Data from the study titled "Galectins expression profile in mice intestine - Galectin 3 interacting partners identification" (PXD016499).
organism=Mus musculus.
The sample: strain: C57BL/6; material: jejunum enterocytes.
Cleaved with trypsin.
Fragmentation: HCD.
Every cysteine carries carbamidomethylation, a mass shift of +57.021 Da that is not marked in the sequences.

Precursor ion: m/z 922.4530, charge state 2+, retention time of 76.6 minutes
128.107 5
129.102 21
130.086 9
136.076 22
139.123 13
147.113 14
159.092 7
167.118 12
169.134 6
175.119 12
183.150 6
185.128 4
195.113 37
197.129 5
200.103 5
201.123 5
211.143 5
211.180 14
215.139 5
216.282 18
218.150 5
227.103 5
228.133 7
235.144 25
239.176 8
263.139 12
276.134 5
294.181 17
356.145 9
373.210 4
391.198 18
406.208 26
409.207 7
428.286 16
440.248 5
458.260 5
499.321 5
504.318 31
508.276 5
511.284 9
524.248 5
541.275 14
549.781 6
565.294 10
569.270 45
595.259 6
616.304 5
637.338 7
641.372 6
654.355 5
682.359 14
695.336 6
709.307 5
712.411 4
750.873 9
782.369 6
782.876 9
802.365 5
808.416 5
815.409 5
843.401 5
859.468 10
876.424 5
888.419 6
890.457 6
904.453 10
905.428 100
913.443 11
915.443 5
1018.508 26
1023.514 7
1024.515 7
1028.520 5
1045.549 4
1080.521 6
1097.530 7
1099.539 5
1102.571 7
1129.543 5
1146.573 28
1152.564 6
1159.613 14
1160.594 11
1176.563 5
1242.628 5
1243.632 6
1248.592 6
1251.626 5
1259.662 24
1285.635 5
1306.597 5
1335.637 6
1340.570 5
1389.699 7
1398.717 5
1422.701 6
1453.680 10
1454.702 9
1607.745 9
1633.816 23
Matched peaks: y1 at 147.11, y2 at 294.18, y4 at 504.32, y5 at 641.37, y6 at 712.41, y7 at 859.47, y8 at 1045.55, y9 at 1102.57, y10 at 1159.61, y12 at 1453.68, b2 at 263.14, b3 at 391.20, b11 at 1340.57, y1-H2O at 129.10, y1-NH3 at 130.09, y8-NH3 at 1028.52, y12-CH4SO at 1389.70, y13-NH3^2 at 782.88, a2 at 235.14, p-H2O^2 at 913.44, imm Y at 136.08, imm W at 159.09
Leading candidate: YVQFM(+15.99)GGWFAHPIFK
Certainty: confident
Chemical formula: C92H122N20O19S
Calculated monoisotopic mass: 1842.8916 Da
Explained intensity: 25%
Backbone bonds with an ion: 11 of 14
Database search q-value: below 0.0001
Source protein: Lactase/phlorizin hydrolase (Lct, F8VPT3)
Precursor neutral mass: 1842.891 Da
Order not fixed by the main ion series: Y1-V2, F4-M5, P12-I13